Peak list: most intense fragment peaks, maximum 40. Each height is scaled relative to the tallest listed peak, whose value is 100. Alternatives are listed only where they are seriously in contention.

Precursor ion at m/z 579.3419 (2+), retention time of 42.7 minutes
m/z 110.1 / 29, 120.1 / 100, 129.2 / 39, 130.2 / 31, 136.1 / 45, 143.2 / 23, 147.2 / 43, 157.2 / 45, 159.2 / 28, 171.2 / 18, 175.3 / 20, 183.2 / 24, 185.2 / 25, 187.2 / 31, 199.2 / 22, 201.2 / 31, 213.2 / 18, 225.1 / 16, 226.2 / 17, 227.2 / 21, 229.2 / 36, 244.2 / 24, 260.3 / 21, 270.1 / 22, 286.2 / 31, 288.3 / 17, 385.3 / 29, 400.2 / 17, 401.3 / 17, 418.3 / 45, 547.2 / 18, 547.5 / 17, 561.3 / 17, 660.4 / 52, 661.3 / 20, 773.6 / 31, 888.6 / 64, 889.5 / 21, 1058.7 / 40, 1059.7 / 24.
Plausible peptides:
#1 VGLDLLEGTIK (very high)
Monoisotopic mass: 1156.6703 Da | Precursor error: -0.9 ppm | Intensity explained: 45% | From protein: T-complex protein 1 subunit alpha (409134, A0A7M7R3B6) | Protein's organism: Apis mellifera | Order not shown by the fragments: G8-T9
Ion assignments: 129.2 (a2), 147.2 (y1), 157.2 (b2), 260.3 (y2), 270.1 (b3), 385.3 (b4), 401.3 (y4-NH3), 418.3 (y4), 547.5 (y5), 660.4 (y6), 661.3 (y6 13C), 773.6 (y7), 888.6 (y8), 889.5 (y8 13C), 1058.7 (y10), 1059.7 (y10 13C)

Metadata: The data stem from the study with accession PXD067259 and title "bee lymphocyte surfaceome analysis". Species sampled: Apis mellifera. The sample: material: hemocytes; extract: cell-surface tryptic shaving peptides. Digestion: trypsin. Measured on Orbitrap Exploris 240 (HCD). The fragment scans are low resolution (about ±0.5 m/z).